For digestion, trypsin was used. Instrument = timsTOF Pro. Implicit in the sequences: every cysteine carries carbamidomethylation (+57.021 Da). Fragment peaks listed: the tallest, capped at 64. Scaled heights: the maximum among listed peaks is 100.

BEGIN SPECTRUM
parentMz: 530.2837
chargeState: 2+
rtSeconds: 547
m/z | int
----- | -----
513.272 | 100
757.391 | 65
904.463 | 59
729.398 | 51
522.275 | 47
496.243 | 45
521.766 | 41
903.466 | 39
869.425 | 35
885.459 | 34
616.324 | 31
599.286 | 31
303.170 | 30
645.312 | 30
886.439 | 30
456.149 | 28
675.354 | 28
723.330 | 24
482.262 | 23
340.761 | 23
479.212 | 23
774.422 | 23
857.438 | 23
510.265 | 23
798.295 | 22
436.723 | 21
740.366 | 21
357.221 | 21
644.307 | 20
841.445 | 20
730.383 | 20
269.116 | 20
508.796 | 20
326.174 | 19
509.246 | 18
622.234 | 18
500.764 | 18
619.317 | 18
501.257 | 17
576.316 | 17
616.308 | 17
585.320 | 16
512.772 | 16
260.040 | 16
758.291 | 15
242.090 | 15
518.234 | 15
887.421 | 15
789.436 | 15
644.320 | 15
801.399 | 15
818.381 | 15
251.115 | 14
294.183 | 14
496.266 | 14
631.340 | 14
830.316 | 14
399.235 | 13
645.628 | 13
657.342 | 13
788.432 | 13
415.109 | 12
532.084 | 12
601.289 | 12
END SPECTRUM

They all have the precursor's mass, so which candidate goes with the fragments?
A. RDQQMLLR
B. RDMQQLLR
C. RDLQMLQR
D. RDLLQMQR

C, namely RDLQMLQR.

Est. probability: 0.99
Peaks accounted for:
303.170 → y2
675.354 → y5
788.432 → y6
903.466 → y7
513.272 → b4
644.320 → b5
757.391 → b6
885.459 → b7
399.235 → y3-NH3
886.439 → y7-NH3
496.243 → b4-NH3
740.366 → b6-NH3
357.221 → a3
729.398 → a6
521.766 → prec-NH3++